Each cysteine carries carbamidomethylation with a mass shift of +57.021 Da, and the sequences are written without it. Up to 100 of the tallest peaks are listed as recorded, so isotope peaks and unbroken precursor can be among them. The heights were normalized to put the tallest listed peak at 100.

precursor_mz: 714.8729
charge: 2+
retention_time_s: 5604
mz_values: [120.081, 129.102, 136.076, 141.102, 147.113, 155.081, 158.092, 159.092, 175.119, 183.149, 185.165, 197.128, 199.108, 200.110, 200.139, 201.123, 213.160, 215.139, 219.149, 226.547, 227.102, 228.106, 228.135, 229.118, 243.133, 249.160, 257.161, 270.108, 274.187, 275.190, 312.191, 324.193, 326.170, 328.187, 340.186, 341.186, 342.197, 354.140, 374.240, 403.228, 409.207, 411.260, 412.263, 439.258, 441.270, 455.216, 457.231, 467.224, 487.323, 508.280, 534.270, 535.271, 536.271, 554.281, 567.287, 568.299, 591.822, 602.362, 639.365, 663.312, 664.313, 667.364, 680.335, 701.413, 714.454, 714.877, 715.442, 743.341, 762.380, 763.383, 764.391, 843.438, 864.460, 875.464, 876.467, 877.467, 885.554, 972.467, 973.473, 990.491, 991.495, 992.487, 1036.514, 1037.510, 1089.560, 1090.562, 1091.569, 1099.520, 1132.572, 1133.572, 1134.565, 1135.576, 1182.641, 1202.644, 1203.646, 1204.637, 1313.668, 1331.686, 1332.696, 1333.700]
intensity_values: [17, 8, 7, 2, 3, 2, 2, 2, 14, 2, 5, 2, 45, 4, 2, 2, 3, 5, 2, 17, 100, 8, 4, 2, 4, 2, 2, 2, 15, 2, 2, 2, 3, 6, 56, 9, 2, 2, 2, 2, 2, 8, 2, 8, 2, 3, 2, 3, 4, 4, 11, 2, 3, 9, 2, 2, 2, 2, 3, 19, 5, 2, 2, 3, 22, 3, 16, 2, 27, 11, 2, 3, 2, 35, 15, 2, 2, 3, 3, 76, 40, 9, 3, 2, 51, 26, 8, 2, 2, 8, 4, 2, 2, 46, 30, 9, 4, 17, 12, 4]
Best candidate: PELVDLVEMEVR (prob. 99%)
PTMs: none
Explained intensity: 79%
From protein: Elongation factor Tu (tuf, H9UD99)
Position in protein: 144-155
Taxon: Fervidobacterium pennivorans
Neutral mass: 1427.731 Da
Cleavage: one end was not made by the enzyme
Residues the ladder does not order: none
Peaks accounted for: y1-NH3 at 158.092, y1 at 175.119, internal-LV-CO at 185.165, a2 at 199.108, a2 isotope at 200.110, internal-DL-CO at 201.123, internal-LV at 213.160, internal-EL-CO at 215.139, b2 at 227.102, b2 isotope at 228.106, internal-DL at 229.118, internal-EL at 243.133, y2-NH3 at 257.161, y2 at 274.187, y2 isotope at 275.190, a3 at 312.191, internal-LVD at 328.187, b3 at 340.186, b3 isotope at 341.186, y3 at 403.228, a4 at 411.260, a4 isotope at 412.263, b4 at 439.258, internal-LVDL at 441.270, internal-ELVD at 457.231, y4 at 534.270, y4 isotope at 535.271, b5-H2O at 536.271, b5 at 554.281, y5 at 663.312, y5 isotope at 664.313, b6 at 667.364, p++ at 714.877, y6 at 762.380, y6 isotope at 763.383, y6 2nd isotope at 764.391, y7 at 875.464, y7 isotope at 876.467, y7 2nd isotope at 877.467, y8-NH3 at 973.473, y8 at 990.491, y8 isotope at 991.495, y9 at 1089.560, y9 isotope at 1090.562, y9 2nd isotope at 1091.569, y10 at 1202.644, y10 isotope at 1203.646, y11-H2O at 1313.668, y11 at 1331.686, y11 isotope at 1332.696, y11 2nd isotope at 1333.700

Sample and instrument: Sample origin: Fervidobacterium pennivorans DSM 9078. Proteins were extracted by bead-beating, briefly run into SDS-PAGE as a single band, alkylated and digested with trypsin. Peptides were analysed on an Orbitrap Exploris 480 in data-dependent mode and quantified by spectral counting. Recorded for this sample: strain: DSM 9078; genome: CP003260. Protease used: trypsin. The data come from Orbitrap Exploris 480.